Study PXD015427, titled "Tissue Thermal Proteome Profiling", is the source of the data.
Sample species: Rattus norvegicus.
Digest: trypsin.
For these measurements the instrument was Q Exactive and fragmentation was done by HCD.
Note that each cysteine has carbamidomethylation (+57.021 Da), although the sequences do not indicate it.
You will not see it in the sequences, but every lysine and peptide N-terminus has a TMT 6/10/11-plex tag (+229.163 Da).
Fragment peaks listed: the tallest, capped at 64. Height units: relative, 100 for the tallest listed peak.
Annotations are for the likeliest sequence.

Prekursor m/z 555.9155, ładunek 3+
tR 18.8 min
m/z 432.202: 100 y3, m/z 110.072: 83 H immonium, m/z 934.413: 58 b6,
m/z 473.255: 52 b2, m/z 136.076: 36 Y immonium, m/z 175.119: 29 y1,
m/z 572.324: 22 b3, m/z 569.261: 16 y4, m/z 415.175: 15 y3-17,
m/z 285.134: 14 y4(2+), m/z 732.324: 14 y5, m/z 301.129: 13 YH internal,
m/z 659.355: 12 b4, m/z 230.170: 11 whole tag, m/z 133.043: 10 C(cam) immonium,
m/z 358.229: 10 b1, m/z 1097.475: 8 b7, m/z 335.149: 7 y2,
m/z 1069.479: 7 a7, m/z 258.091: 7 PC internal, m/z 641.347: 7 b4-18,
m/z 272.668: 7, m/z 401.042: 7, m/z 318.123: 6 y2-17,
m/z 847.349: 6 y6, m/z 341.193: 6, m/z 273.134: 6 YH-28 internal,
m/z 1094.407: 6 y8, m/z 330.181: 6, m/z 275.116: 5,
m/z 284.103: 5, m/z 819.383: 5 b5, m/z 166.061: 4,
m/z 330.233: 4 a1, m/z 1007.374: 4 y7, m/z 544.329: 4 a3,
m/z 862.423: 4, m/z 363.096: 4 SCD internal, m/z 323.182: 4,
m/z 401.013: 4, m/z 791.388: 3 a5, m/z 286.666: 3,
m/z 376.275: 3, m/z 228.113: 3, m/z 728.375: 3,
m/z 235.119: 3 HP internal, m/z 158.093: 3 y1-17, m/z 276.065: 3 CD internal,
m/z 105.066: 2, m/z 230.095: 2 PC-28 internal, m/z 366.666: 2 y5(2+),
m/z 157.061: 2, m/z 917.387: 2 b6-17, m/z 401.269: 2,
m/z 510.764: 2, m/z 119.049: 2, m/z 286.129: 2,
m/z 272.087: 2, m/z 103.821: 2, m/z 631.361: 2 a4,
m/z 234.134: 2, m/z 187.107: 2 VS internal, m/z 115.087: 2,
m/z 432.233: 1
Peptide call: QDVSCDYHPCR, secure, 99%
Mods: only the fixed ones; Molecular formula: C65[13C]4H105N20[15N]O23S2; Mass error: +0.5 ppm; Share of listed intensity explained: 88%; Bond coverage: 10 of 10; Source protein: Leucine rich repeat neuronal 4 (Lrrn4, F1LTX4); Residues: 543-553